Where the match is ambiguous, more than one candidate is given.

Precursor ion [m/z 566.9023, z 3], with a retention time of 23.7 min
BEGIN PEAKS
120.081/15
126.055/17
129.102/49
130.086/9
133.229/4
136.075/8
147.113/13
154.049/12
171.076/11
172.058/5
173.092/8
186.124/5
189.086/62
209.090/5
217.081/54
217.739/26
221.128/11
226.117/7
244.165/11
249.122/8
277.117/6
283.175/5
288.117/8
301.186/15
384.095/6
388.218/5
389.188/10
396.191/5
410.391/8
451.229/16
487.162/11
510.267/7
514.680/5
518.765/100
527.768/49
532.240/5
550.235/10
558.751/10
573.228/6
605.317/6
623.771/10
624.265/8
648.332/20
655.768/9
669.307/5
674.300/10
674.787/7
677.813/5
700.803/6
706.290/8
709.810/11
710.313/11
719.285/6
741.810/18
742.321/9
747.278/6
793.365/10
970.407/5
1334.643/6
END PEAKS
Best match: SEATFEM(ox)SMHHTM(ox)K - tentative, 45%; else SEATFEMSM(ox)HHTM(ox)K - tentative, 40%; else SEATFEM(ox)SM(ox)HHTMK - doubtful, 5%
The fragments leave the site open.
From protein: E3 ubiquitin-protein ligase MYCBP2 (Mycbp2, Q7TPH6) | Residues: 3210-3223 | Organism: Mus musculus
Fragment annotation (top candidate):
  120.081 imm(F)
  129.102 y1-H2O
  130.086 y1-NH3
  147.113 y1
  189.086 a2
  217.081 b2
  277.117 y2-NH3
  288.117 b3
  573.228 y9-H2O 2+
  605.317 y5-CH4SO
  623.771 y10-CH4SO 2+
  655.768 y10 2+
  669.307 y5
  706.290 y11 2+
  709.810 y12-CH4SO 2+
  710.313 y12-CH4SO 2+ 13C
  741.810 y12 2+

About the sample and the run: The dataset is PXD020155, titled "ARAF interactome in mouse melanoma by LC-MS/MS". The sample under study is from Mus musculus. Protease used: trypsin. MS2 spectra: HCD, acquired on Q Exactive HF-X.